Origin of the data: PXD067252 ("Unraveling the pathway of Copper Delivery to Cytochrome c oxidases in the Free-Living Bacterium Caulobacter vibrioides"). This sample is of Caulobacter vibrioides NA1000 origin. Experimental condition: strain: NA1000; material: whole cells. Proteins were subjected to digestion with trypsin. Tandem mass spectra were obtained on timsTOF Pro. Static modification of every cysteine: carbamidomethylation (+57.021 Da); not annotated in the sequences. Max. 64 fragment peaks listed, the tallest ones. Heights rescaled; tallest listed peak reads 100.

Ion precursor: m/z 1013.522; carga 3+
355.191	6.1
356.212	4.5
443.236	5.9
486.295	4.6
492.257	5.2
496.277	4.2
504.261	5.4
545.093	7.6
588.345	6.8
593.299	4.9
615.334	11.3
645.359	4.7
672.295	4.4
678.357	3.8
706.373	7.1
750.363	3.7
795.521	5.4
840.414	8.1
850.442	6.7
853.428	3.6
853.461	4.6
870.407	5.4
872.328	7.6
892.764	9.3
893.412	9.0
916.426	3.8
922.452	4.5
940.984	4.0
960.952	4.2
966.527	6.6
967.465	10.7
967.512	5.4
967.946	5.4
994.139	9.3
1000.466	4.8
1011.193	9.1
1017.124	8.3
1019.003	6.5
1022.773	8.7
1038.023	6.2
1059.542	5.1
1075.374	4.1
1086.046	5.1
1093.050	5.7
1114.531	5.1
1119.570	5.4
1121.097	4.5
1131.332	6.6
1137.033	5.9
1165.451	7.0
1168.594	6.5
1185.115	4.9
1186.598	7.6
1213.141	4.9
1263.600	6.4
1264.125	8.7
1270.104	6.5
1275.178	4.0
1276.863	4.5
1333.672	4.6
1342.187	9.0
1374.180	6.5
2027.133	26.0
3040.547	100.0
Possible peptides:
#1 LLESATGEDGIVRPFADETAIFITPGYR, probability 90%
Modified residues: none; Monoisotopic mass: 3037.5397 Da; Explained intensity: 14%; Cleavages seen: 8 of 27; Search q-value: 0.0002; Stretches of unproven order: L1-E3, S4-T6, G7-E8, G10-A20, F22-I23, P25-R28
Annotated peaks: y4+ (492.26), y5+ +T (593.30), y7+ +FI (853.46), y8+ +I (966.53), y20++ (1119.57), y25++ (1342.19), b3+ +LLE (356.21), b6+ +SAT (615.33), b9+ +GED (916.43), y15-H2O++ (840.41), y25-NH3++ (1333.67), b5-H2O+ (496.28)